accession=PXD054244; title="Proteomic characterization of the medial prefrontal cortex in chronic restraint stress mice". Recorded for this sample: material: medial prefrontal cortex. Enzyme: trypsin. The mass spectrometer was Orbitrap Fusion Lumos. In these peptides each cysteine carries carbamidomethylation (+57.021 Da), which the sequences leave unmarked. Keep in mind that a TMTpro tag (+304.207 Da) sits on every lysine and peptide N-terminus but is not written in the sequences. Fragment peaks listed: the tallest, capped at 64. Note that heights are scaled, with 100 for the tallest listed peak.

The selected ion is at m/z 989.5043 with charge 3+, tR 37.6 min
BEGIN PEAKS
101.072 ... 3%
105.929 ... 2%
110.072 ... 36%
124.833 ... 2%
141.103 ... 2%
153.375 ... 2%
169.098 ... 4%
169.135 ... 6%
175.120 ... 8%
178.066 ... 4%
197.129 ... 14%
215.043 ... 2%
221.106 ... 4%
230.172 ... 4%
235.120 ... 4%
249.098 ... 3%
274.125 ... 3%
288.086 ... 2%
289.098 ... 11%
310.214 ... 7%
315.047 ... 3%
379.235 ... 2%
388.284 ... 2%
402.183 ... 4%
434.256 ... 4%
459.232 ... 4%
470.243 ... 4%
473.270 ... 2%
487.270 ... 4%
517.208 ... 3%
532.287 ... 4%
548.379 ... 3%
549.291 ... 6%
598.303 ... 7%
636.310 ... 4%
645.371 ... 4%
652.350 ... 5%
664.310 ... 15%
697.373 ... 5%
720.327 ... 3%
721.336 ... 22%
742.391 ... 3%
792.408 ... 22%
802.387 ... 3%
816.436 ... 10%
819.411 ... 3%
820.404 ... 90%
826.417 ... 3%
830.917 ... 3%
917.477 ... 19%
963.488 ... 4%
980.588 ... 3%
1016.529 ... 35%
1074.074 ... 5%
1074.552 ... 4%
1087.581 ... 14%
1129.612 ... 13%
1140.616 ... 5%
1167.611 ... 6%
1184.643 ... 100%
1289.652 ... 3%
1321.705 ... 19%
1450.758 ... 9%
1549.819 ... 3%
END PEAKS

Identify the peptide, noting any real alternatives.
  EDDGVPVICQVEHPAVTGNLQTQR - secure, 99%

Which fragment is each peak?
| m/z | ion |
|---|---|
| 101.072 | Imm-Q |
| 110.072 | Imm-H |
| 141.103 | int PA-CO |
| 169.098 | int PA |
| 169.135 | int VP-CO |
| 175.120 | y1 |
| 197.129 | int VP |
| 235.120 | int HP |
| 274.125 | int IC |
| 288.086 | int DDG |
| 289.098 | int CQ |
| 310.214 | int PVI |
| 402.183 | int ICQ |
| 434.256 | b1 |
| 470.243 | int PVIC |
| 517.208 | int CQVE |
| 532.287 | y4 |
| 549.291 | b2 |
| 598.303 | int PVICQ |
| 645.371 | y5 |
| 652.350 | y12-H2O^2+ |
| 664.310 | b3 |
| 697.373 | int PVICQV |
| 721.336 | b4 |
| 742.391 | y6-NH3 |
| 792.408 | a5 |
| 802.387 | b5-H2O |
| 816.436 | y7 |
| 820.404 | b5 |
| 917.477 | y8 |
| 1016.529 | b7 |
| 1087.581 | y10 |
| 1129.612 | b8 |
| 1167.611 | y11-NH3 |
| 1184.643 | y11 |
| 1289.652 | b9 |
| 1321.705 | y12 |
| 1450.758 | y13 |
| 1549.819 | y14 |